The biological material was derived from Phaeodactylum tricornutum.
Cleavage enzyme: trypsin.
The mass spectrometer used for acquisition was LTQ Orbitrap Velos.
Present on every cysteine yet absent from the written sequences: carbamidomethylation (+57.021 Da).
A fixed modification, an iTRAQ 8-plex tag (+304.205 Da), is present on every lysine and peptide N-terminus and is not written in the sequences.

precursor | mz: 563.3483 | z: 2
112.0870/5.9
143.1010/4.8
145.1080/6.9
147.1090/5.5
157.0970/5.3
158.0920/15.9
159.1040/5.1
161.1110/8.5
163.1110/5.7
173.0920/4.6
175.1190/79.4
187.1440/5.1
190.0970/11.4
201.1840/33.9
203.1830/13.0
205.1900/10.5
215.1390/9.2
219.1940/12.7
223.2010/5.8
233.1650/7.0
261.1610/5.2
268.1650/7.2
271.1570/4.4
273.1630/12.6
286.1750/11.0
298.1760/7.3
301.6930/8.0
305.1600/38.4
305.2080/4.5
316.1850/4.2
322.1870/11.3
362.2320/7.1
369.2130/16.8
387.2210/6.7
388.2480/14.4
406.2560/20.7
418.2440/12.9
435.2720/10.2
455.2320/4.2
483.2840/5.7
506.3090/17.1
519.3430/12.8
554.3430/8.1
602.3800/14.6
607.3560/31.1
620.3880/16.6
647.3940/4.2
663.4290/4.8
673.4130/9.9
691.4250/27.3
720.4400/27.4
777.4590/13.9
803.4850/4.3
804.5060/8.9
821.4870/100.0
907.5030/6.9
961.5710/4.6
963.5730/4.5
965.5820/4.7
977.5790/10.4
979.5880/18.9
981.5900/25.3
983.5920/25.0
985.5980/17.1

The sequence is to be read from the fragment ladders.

Precursor: m/z 563.3483; charge: 2+; neutral mass: 1124.682 Da.

y series, read from the C-terminus, beginning at water plus a proton (19.018):
y1 175.1190: +156.1012 = R
y2 322.1870: +147.0680 = F
y3 435.2720: +113.0850 = L/I
y4 506.3090: +71.0370 = A
y5 607.3560: +101.0470 = T
y6 720.4400: +113.0840 = L/I
Step from the last y ion to MH+: 405.25 = T with the terminal +304.21

From a start of one proton (1.007), the b ions read from the N-terminal end:
b1 406.2560: +405.2487 = T with the terminal +304.21
b2 519.3430: +113.0870 = L/I
b3 620.3880: +101.0450 = T
b4 691.4250: +71.0370 = A
b5 804.5060: +113.0810 = L/I
The last b ion falls 303.17 short of MH+ minus water, which corresponds to tentatively F + R, order unknown

The peptide matched here is TLTALFR; its mass is calculated as 1124.686 Da. The steps do not tell L from I, so the letters chosen there are not shown by the ladders.

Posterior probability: 99%
Explained peaks:
| m/z | ion |
|---|---|
| 175.12 | y(1)+ |
| 322.19 | y(2)+ |
| 435.27 | y(3)+ |
| 506.31 | y(4)+ |
| 607.36 | y(5)+ |
| 720.44 | y(6)+ |
| 406.26 | b(1)+ |
| 519.34 | b(2)+ |
| 620.39 | b(3)+ |
| 691.43 | b(4)+ |
| 804.51 | b(5)+ |
| 158.09 | y(1)-NH3+ |
| 305.16 | y(2)-NH3+ |
| 418.24 | y(3)-NH3+ |
| 602.38 | b(3)-H2O+ |
| 673.41 | b(4)-H2O+ |
| 663.43 | a(4)+ |
| 554.34 | parent-H2O++ |
| 173.09 | int(TA) |
| 187.14 | int(LT-CO) |
| 215.14 | int(LT) |
| 233.17 | int(LF-CO) |
| 261.16 | int(LF) |
| 268.17 | int(LTA-H2O) |
| 286.18 | int(LTA) |
| 112.09 | immonium R-NH3 |